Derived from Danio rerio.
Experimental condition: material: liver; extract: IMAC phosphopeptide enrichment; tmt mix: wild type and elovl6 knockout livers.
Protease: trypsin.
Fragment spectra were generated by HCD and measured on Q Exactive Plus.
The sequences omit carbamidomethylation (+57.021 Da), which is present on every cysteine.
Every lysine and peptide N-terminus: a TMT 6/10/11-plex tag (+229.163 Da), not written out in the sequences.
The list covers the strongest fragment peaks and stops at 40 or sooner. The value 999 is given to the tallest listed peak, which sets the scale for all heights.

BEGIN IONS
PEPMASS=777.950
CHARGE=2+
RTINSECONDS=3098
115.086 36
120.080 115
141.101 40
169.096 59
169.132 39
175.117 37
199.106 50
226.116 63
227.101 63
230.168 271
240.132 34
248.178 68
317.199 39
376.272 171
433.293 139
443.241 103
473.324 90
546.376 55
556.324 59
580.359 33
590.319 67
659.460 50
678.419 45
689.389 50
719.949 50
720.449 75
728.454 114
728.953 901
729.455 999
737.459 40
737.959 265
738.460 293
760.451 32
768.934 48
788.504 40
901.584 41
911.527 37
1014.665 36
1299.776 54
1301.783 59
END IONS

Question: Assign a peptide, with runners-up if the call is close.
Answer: SGS[+79.9663]ILELIGK
ID confidence: 0.95

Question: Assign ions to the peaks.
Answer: tag ion at 230.168, b1 at 317.199, y1 at 376.272, y2 at 433.293, b3-H3PO4 at 443.241, y3 at 546.376, b4-H3PO4 at 556.324, y4 at 659.460, p-H3PO4(2+) at 728.953, p-H3PO4(2+) M+1 at 729.455, p-H2O(2+) at 768.934, y5 at 788.504, y6 at 901.584, b7-H3PO4 at 911.527, y7 at 1014.665